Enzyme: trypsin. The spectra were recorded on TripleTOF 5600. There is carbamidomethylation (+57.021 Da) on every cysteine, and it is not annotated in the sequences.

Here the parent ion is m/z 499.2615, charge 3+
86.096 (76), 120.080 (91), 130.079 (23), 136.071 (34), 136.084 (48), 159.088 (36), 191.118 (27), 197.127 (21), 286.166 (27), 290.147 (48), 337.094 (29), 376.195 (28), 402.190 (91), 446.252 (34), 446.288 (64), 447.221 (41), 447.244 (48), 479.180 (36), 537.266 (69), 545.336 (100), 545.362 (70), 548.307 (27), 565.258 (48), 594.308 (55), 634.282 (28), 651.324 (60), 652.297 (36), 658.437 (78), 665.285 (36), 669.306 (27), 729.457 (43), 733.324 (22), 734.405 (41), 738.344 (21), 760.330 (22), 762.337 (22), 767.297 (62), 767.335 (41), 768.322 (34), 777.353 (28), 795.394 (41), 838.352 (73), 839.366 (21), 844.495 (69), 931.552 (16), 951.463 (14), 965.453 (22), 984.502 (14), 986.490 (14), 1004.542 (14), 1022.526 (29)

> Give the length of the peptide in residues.
12 residues in total.

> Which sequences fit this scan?
RMNYSDAIVWLK
Posterior probability: 0.99

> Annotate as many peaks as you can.
y4	545.336
y5	658.437
y6	729.457
y7	844.495
b3	402.190
b4	565.258
b5	652.297
b7	838.352
b5-H2O	634.282
imm. L/I	86.096

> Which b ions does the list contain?
b3, b4, b5 and b7.